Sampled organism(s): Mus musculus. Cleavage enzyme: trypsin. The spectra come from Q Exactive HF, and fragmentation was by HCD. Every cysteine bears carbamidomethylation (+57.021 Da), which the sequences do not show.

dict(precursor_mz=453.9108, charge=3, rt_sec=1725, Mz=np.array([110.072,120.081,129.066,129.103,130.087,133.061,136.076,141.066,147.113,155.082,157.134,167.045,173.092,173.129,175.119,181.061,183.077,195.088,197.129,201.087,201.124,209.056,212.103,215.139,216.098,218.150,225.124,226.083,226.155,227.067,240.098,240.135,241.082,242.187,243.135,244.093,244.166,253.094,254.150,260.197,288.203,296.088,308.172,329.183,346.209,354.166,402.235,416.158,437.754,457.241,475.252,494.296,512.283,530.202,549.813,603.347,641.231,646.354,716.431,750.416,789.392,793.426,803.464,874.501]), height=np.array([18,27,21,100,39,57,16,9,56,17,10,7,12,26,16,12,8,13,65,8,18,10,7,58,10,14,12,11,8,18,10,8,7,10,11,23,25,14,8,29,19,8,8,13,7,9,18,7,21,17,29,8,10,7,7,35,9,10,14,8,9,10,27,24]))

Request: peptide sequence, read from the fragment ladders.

Neutral precursor mass: 1358.711 Da, from m/z 453.9108 at charge 3+.

Here is the y series, read from the C-terminus and starting from water plus a proton (19.018):
y1 147.113: +128.095 = K
y2 218.150: +71.037 = A
y3 346.209: +128.059 = Q
y4 475.252: +129.043 = E
y5 603.347: +128.095 = K
y6 716.431: +113.084 = L/I
y7 803.464: +87.033 = S
y8 874.501: +71.037 = A
Remainder from the last y ion to MH+: 485.22 = an unresolved gap

The steps fix [485.22]ASLKEQAK, where a mass stands for residues that they leave open. Any L could be I.

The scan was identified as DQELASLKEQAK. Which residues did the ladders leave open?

- DQEL: calculated 485.212, observed 485.22
The whole peptide comes to 1358.704 Da, against 1358.711 measured.

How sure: confident
Fragment ions: {"y1": 147.113, "y2": 218.150, "y3": 346.209, "y4": 475.252, "y5": 603.347, "y6": 716.431, "y7": 803.464, "y7(2+)": 402.235, "y8": 874.501, "y8(2+)": 437.754, "y9(2+)": 494.296, "b2": 244.093, "y1-H2O": 129.103, "y1-NH3": 130.087, "y2-NH3": 201.124, "y3-NH3": 329.183, "y4-H2O": 457.241, "y10-H2O(2+)": 549.813, "b2-H2O": 226.083, "b2-NH3": 227.067, "a2": 216.098}